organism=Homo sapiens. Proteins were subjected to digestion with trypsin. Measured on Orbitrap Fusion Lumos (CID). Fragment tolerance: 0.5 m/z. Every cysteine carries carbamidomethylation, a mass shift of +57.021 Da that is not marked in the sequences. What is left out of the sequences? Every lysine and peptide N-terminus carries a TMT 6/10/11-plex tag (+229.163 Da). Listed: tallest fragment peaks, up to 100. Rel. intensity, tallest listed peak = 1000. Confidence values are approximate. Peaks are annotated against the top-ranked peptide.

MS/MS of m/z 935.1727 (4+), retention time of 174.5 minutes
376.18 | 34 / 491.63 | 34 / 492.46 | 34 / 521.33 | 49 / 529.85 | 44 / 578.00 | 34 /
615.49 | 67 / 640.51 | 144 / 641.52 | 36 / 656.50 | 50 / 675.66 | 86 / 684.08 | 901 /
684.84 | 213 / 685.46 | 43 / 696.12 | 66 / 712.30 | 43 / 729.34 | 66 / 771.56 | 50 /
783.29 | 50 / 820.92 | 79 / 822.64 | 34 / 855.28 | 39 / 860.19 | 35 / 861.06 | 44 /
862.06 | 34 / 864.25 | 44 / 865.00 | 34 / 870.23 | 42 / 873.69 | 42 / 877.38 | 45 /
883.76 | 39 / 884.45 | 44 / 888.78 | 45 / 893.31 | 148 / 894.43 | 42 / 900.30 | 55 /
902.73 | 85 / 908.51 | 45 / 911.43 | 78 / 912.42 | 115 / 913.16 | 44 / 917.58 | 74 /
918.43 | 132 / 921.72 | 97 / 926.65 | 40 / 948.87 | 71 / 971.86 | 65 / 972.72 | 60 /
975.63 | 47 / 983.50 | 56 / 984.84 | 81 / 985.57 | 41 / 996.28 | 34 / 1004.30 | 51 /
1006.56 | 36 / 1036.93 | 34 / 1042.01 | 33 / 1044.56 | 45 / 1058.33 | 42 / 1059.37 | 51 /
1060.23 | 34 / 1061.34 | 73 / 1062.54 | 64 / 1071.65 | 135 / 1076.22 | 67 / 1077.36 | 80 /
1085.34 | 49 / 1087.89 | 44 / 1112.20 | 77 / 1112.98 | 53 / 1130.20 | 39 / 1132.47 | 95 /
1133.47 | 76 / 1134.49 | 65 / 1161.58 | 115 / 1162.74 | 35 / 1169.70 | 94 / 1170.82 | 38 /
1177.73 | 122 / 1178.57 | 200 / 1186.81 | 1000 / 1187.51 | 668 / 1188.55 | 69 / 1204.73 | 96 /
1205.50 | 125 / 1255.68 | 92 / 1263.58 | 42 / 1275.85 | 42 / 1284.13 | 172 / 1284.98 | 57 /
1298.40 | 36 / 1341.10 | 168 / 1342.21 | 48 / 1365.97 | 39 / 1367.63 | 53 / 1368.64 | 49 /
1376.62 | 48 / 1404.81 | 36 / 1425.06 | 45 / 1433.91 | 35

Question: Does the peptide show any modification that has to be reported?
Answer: No.

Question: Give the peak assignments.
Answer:
- y(6), 712.30
- y(7) +A, 783.29
- y(10) +AMF, 1132.47
- y(12)(2+) +PH, 684.08
- y(21)(2+), 1204.73
- b(7), 729.34
- b(24)(2+), 1186.81
- b(27)(3+) +PHA, 893.31
- b(34)(3+), 1169.70
- b(24)-18(2+), 1177.73
- y(10) M+1, 1133.47

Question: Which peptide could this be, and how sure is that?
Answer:
1. GSGPSGGSGGGANGTSFSYTFHGDPHAMFAEFFGGR | 99%

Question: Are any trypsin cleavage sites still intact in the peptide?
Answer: No.